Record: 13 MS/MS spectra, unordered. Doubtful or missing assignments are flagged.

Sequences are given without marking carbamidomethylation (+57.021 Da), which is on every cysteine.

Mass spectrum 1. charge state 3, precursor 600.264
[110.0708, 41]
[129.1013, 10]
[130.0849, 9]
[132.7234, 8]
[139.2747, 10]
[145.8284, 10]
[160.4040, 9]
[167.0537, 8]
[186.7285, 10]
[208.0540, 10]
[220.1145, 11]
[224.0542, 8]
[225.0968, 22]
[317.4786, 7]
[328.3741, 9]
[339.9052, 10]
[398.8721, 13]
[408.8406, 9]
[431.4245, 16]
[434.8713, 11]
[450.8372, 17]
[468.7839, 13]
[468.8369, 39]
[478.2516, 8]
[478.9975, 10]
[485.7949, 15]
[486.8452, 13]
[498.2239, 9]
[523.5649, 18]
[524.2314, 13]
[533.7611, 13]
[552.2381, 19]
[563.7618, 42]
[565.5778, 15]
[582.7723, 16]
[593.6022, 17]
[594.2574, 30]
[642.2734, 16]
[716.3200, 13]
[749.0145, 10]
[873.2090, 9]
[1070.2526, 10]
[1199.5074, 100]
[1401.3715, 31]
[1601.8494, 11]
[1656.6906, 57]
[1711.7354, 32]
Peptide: SHTGEKPYM(+15.99)CKECR
Estimated confidence: 60%
Ions assigned:
110.0708: imm(H)
225.0968: b2+
524.2314: b9++
594.2574: p-H2O+++
1711.7354: y13+

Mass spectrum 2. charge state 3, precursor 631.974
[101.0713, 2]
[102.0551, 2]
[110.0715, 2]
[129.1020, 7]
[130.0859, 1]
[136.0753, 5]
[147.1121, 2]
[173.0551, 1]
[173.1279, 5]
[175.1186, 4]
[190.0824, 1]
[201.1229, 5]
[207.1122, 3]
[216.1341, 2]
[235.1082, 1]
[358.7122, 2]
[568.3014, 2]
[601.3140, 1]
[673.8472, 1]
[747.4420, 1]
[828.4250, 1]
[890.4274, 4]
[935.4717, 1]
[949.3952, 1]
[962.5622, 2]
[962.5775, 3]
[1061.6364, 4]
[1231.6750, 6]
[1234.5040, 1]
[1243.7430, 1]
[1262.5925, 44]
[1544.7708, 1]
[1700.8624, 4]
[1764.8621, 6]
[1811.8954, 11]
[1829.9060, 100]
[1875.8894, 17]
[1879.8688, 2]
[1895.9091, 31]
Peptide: ERM(+15.99)DDSSVLEATRVNR
Estimated confidence: 90%
Calculated mass: 1892.9010 Da
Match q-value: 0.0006
Ions assigned:
102.0551: a1+
175.1186: y1+
358.7122: y6++
673.8472: y12++
828.4250: y7-NH3+
1231.6750: y11+
1544.7708: y14-CH4SO+
1700.8624: y15-CH4SO+
1764.8621: y15+

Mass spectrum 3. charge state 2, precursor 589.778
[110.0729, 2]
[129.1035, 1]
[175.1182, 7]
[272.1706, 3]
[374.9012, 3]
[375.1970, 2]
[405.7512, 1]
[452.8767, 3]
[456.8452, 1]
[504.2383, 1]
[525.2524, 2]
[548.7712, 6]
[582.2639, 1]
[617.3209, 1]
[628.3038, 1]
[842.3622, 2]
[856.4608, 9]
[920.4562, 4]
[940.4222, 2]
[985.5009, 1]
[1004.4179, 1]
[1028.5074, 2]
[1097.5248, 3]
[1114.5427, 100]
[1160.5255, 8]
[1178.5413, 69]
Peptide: EEM(+15.99)RLEAER
Estimated confidence: 90%
Calculated mass: 1177.5397 Da
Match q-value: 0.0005
From protein: Caldesmon (CALD1, Q05682)
Location: 16-24
Ions assigned:
175.1182: y1+
375.1970: y3+
504.2383: y4+
525.2524: y8++
617.3209: y5+
856.4608: y7-CH4SO+
920.4562: y7+
985.5009: y8-CH4SO+
1178.5413: p+

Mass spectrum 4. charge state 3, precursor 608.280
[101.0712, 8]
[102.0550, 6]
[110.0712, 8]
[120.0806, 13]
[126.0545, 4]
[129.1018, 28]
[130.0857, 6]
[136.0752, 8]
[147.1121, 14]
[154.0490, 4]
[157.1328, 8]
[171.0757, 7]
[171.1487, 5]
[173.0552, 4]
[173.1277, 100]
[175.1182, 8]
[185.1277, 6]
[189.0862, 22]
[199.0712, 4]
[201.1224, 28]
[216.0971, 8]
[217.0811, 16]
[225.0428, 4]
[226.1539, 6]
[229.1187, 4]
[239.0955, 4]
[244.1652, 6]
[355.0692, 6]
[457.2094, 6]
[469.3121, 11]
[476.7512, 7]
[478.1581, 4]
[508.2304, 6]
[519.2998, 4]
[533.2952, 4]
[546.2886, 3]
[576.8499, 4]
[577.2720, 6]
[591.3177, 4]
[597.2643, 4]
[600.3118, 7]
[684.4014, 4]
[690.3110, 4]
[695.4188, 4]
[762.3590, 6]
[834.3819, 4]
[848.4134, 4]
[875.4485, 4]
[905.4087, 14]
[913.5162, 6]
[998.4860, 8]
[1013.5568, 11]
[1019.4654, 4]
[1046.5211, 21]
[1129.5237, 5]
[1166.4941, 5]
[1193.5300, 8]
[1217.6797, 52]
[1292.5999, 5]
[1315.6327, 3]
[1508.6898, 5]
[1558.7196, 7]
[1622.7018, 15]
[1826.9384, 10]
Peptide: SLDGASVNENHEIYM(+15.99)K
Estimated confidence: 90%
Calculated mass: 1821.8203 Da
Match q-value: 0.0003
Ions assigned:
102.0550: imm(E)
110.0712: imm(H)
129.1018: y1-H2O+
130.0857: y1-NH3+
136.0752: imm(Y)
147.1121: y1+
173.1277: a2+
201.1224: b2+
216.0971: internal-GAS
457.2094: y3+
597.2643: y9++
690.3110: y11++
1129.5237: y9-CH4SO+
1193.5300: y9+
1622.7018: y14+

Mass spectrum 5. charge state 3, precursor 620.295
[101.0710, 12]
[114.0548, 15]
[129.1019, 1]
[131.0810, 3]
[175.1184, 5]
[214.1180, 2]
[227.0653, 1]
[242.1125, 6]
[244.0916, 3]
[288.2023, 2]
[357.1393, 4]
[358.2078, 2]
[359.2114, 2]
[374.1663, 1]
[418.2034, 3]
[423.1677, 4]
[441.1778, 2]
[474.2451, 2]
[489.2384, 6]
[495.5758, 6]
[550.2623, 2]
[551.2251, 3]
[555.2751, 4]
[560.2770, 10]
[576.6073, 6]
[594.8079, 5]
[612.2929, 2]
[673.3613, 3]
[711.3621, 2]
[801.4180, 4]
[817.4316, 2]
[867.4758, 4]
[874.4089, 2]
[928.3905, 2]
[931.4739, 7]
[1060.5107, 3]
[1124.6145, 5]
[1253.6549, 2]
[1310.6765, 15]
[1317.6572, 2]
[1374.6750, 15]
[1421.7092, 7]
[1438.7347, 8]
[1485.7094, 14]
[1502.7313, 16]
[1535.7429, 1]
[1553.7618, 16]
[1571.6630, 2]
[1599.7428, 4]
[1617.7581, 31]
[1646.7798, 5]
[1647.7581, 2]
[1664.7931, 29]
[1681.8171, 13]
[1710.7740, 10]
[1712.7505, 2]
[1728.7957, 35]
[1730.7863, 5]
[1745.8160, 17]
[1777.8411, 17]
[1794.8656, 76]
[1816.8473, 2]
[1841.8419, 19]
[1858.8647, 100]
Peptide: (+42.01)-AQDQGEKENPM(+15.99)RELR
Estimated confidence: 99%
Calculated mass: 1857.8639 Da
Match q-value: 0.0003
From protein: Large ribosomal subunit protein uL5 (RPL11, P62913)
Location: 2-16
Ions assigned:
101.0710: imm(Q)
114.0548: b1+
175.1184: y1+
214.1180: a2+
242.1125: b2+
288.2023: y2+
357.1393: b3+
594.8079: y9++
817.4316: y6+
867.4758: y7-CH4SO+
928.3905: b8+
931.4739: y7+
1060.5107: y8+
1124.6145: y9-CH4SO+
1253.6549: y10-CH4SO+
1310.6765: y11-CH4SO+
1317.6572: y10+
1374.6750: y11+
1438.7347: y12-CH4SO+
1485.7094: y12-NH3+
1502.7313: y12+
1553.7618: y13-CH4SO+
1571.6630: b13+
1599.7428: y13-H2O+
1617.7581: y13+
1681.8171: y14-CH4SO+
1728.7957: y14-NH3+
1745.8160: y14+
1858.8647: p+

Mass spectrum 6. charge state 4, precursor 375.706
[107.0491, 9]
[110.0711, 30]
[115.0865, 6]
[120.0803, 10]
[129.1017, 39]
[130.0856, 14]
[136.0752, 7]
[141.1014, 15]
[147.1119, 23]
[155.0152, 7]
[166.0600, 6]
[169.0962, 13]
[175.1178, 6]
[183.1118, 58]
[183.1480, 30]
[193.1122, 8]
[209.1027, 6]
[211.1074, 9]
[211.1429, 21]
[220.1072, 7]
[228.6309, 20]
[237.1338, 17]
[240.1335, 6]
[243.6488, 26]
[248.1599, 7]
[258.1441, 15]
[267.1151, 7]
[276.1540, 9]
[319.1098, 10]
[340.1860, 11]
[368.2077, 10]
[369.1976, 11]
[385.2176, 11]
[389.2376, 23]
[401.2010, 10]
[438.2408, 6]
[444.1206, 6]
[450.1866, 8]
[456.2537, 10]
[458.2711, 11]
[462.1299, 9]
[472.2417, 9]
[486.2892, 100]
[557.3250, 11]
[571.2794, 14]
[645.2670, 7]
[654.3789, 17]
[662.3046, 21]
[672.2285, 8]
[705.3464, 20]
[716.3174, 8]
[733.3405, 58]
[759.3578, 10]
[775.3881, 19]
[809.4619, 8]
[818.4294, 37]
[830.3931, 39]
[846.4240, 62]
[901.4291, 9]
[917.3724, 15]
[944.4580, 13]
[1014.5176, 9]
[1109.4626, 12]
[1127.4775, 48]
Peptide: LGPISADSTTAPLEK
Estimated confidence: 90%
Calculated mass: 1498.7879 Da
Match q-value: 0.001
From protein: Tenascin-X (TNXB, P22105)
Location: 3432-3446
Ions assigned:
129.1017: y1-H2O+
130.0856: y1-NH3+
147.1119: y1+
243.6488: y4++
258.1441: y2-H2O+
276.1540: y2+
340.1860: internal-PLE
389.2376: y3+
472.2417: y9-H2O++
486.2892: y4+
557.3250: y5+
944.4580: y9-NH3+

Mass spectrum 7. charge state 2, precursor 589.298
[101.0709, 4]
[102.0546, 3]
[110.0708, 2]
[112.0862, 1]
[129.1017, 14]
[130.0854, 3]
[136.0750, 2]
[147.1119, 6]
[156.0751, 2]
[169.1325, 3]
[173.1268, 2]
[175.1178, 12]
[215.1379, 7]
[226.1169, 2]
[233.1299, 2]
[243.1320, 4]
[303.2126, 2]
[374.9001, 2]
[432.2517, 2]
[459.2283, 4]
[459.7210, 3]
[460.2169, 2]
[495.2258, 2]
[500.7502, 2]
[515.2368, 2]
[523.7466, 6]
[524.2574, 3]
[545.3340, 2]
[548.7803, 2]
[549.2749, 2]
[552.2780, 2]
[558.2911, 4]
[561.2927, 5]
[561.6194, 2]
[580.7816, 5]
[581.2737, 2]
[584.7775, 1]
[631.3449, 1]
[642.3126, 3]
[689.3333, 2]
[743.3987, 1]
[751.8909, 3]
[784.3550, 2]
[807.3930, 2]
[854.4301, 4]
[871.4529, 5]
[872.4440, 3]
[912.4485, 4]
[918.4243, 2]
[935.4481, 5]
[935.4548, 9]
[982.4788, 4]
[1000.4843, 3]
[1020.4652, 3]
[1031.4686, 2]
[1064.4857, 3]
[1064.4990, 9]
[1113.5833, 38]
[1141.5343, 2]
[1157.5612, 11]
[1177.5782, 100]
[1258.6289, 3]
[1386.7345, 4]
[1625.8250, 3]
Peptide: IEQDM(+15.99)LEKR
Estimated confidence: 99%
Calculated mass: 1176.5809 Da
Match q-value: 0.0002
From protein: Nexilin (NEXN, Q0ZGT2)
Location: 129-137
Ions assigned:
101.0709: imm(Q)
102.0546: imm(E)
112.0862: imm(R-NH3)
175.1178: y1+
215.1379: a2+
243.1320: b2+
303.2126: y2+
432.2517: y3+
459.2283: y7-H2O++
459.7210: y7-NH3++
523.7466: y8-H2O++
545.3340: y4+
580.7816: p-NH3++
743.3987: y6-CH4SO+
807.3930: y6+
871.4529: y7-CH4SO+
918.4243: y7-NH3+
935.4548: y7+
1064.4990: y8+
1177.5782: p+

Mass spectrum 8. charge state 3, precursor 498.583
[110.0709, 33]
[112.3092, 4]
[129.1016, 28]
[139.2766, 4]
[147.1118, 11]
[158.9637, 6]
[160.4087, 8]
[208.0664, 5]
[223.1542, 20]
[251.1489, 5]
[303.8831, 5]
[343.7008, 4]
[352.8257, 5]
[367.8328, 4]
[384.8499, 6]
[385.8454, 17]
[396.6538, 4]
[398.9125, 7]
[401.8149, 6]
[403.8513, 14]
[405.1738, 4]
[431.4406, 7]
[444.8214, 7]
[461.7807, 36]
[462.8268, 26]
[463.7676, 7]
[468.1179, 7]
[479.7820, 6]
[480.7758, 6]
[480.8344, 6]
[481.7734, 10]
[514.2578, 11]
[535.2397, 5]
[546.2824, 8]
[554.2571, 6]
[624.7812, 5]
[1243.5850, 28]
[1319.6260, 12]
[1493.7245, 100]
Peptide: HISESHEKGENVK
Estimated confidence: 99%
Calculated mass: 1492.7270 Da
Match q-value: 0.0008
From protein: Pericentriolar material 1 protein (PCM1, Q15154)
Location: 1433-1445
Ions assigned:
110.0709: imm(H)
129.1016: y1-H2O+
147.1118: y1+
223.1542: a2+
251.1489: b2+
514.2578: y9++
546.2824: y5+
554.2571: b5+
624.7812: b11++
1243.5850: y11+
1493.7245: p+

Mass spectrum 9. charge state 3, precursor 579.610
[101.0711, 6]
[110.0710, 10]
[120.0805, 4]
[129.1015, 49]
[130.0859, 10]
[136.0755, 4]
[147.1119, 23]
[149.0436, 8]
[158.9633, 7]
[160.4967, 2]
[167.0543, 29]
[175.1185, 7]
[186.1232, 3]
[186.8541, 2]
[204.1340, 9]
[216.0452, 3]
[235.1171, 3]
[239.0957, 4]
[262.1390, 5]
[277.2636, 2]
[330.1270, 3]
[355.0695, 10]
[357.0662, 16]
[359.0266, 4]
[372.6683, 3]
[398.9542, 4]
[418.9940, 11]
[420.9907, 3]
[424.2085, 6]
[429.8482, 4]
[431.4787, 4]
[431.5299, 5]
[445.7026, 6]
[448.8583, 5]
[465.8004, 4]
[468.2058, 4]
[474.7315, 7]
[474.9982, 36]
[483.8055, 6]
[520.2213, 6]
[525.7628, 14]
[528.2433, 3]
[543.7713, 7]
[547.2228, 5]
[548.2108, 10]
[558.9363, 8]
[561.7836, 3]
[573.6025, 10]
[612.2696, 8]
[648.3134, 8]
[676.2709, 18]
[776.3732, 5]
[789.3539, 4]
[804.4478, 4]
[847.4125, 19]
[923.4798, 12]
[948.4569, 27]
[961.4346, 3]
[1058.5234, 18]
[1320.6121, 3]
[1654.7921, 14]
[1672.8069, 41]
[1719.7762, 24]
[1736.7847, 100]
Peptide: ERM(+15.99)DQITAQKEEDK
Estimated confidence: 99%
Calculated mass: 1735.8047 Da
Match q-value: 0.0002
From protein: Synaptopodin-2 (SYNPO2, Q9UMS6)
Location: 500-513
Ions assigned:
101.0711: imm(Q)
129.1015: y1-H2O+
130.0859: y1-NH3+
147.1119: y1+
262.1390: y2+
330.1270: b5-NH3++
424.2085: y7++
445.7026: b7++
474.7315: y8++
520.2213: y4+
547.2228: internal-RM(+15.99)DQ
548.2108: b4+
573.6025: p-H2O+++
612.2696: b5-CH4SO+
648.3134: y5+
676.2709: b5+
776.3732: y6+
789.3539: b6+
847.4125: y7+
948.4569: y8+
961.4346: b8+

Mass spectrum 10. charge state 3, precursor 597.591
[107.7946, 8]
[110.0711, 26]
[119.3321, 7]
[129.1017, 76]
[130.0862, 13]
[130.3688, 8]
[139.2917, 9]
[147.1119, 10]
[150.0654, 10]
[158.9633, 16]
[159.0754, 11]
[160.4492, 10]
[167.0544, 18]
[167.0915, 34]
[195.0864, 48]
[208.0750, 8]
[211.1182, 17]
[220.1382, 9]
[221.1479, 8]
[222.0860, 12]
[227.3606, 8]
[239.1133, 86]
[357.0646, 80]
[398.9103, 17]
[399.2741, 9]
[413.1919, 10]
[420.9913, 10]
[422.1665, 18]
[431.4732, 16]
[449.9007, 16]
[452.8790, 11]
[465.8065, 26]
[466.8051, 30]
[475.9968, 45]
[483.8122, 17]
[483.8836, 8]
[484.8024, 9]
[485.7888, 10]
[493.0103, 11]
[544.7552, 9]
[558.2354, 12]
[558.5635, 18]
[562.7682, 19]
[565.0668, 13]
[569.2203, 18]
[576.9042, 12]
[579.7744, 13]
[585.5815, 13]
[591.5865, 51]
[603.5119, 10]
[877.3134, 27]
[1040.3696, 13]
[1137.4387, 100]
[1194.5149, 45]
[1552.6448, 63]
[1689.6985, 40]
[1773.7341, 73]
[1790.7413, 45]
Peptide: THTGEKPYACSHCDK
Estimated confidence: 90%
Calculated mass: 1789.7512 Da
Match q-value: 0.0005
From protein: Transcriptional repressor CTCF (CTCF, P49711)
Location: 516-530
Ions assigned:
110.0711: imm(H)
129.1017: y1-H2O+
130.0862: y1-NH3+
147.1119: y1+
211.1182: a2+
239.1133: b2+
422.1665: y3+
569.2203: y9++
591.5865: p-H2O+++
877.3134: y7+
1137.4387: y9+
1552.6448: y13+
1689.6985: y14+
1790.7413: p+

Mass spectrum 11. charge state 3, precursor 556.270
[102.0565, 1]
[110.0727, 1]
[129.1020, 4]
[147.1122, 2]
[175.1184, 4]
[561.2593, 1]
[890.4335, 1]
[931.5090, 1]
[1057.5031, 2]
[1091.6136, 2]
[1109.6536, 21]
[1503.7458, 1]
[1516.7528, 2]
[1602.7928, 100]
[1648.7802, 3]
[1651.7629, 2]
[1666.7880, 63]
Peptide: LRFEQERM(+15.99)EQER
Estimated confidence: 60%
Ions assigned:
102.0565: imm(E)
175.1184: y1+
561.2593: y4+
1057.5031: y8-CH4SO+
1666.7880: p+

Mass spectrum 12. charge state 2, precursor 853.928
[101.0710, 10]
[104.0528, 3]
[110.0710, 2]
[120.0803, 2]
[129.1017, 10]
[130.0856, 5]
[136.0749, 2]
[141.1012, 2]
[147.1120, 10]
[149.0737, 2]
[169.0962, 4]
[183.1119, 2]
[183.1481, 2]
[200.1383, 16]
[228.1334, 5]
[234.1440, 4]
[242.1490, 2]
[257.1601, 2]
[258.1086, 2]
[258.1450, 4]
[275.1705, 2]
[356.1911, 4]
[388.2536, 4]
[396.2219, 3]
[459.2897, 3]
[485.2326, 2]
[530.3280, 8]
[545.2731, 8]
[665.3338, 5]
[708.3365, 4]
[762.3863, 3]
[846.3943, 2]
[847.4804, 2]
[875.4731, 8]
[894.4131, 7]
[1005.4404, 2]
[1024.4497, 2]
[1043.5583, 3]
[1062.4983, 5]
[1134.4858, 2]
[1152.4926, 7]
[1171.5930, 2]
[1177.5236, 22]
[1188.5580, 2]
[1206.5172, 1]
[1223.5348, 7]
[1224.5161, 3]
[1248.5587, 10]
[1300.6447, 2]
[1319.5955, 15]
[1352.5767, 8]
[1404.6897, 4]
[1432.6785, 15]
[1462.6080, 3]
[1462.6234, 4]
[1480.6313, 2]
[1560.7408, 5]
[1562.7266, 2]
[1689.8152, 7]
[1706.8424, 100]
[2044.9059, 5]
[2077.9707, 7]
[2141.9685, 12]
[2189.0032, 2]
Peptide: MQFEQREIDAALQK
Estimated confidence: 90%
Calculated mass: 1705.8458 Da
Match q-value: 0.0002
From protein: Nexilin (NEXN, Q0ZGT2)
Location: 540-553
Ions assigned:
101.0710: imm(Q)
104.0528: imm(M)
120.0803: imm(F)
129.1017: y1-H2O+
130.0856: y1-NH3+
147.1120: y1+
257.1601: y2-H2O+
258.1086: internal-DAA
258.1450: y2-NH3+
275.1705: y2+
388.2536: y3+
459.2897: y4+
530.3280: y5+
708.3365: b12-NH3++
1062.4983: b8+
1177.5236: b9+
1248.5587: b10+
1319.5955: b11+
1404.6897: a12+
1432.6785: b12+
1560.7408: b13+
1706.8424: p+

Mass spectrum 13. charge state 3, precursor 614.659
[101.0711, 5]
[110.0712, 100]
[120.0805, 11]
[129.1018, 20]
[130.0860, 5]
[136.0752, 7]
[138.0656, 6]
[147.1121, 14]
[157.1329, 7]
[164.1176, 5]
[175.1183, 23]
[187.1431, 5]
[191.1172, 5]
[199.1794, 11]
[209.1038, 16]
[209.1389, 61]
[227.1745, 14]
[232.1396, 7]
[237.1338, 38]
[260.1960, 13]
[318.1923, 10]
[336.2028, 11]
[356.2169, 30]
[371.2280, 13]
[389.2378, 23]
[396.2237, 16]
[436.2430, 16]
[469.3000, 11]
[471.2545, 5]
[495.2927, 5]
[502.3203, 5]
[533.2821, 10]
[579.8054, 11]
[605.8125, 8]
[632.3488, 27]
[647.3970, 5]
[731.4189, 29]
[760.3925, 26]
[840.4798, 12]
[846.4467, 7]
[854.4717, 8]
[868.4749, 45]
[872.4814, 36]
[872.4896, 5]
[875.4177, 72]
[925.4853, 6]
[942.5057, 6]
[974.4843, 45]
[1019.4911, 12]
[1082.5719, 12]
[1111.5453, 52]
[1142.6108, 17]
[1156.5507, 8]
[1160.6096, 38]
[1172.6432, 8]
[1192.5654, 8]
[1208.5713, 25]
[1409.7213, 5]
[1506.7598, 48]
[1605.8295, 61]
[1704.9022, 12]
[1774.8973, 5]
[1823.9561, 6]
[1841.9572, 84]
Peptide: QALRYYRCVVSEGLK
Estimated confidence: 90%
Calculated mass: 1840.9618 Da
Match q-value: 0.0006
From protein: Beta-klotho (KLB, Q86Z14)
Location: 618-632
Ions assigned:
101.0711: a1+
129.1018: y1-H2O+
130.0860: y1-NH3+
136.0752: imm(Y)
147.1121: y1+
260.1960: y2+
605.8125: b9++
632.3488: b5+
731.4189: y7+
1111.5453: b8+
1841.9572: p+

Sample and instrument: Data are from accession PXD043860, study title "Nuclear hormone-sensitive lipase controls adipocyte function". The sample analysed here came from Homo sapiens. The protease here was trypsin. The instrument used was Q Exactive. The software merged each recognised isotope cluster into one peak at charge 1.